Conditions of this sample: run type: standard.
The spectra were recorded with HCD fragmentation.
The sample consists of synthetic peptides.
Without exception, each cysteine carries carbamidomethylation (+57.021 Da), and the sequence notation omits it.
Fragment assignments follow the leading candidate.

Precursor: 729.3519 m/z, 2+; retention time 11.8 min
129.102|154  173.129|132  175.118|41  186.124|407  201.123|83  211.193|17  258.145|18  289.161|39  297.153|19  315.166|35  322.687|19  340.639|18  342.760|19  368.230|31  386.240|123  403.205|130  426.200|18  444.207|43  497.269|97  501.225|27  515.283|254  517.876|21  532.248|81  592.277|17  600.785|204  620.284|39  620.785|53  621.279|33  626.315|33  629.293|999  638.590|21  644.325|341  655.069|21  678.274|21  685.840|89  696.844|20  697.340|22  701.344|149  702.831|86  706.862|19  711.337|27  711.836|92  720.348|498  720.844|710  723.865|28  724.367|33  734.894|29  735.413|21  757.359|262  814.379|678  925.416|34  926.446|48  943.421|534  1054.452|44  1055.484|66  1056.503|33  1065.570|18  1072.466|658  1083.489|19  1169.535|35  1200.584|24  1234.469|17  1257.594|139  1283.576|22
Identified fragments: 175.118 [y1 +R]; 289.161 [y2 +N]; 403.205 [y3 +N]; 532.248 [y4 +E]; 757.359 [y6 +PQ]; 814.379 [y7 +G]; 943.421 [y8 +E]; 1072.466 [y9 +E]; 600.785 [y10^2+ +K]; 1257.594 [y11 +G]; 629.293 [y11^2+]; 685.840 [y12^2+ +L]; 201.123 [b2 +SL]; 258.145 [b3 +G]; 386.240 [b4 +K]; 515.283 [b5 +E]; 644.325 [b6 +E]; 701.344 [b7 +G]; 926.446 [b9 +PQ]; 1169.535 [b11 +EN]; 1283.576 [b12 +N]; 925.416 [y8-H2O]; 1054.452 [y9-H2O]; 592.277 [y10-NH3^2+]; 620.284 [y11-H2O^2+]; 620.785 [y11-NH3^2+]; 368.230 [b4-H2O]; 497.269 [b5-H2O]; 626.315 [b6-H2O]; 173.129 [a2]; 720.348 [prec-H2O^2+]; 720.844 [prec-NH3^2+]; 186.124 [int(GK)]; 315.166 [int(GKE)]; 444.207 [int(GKEE)]
Match: SLGKEEGPQENNR
ID confidence: confident, 99%
Competing matches: none
Precursor mass error: -1.0 ppm
Share of listed intensity explained: 88%
Measured neutral mass: 1456.689 Da
Order taken from the database: P8-Q9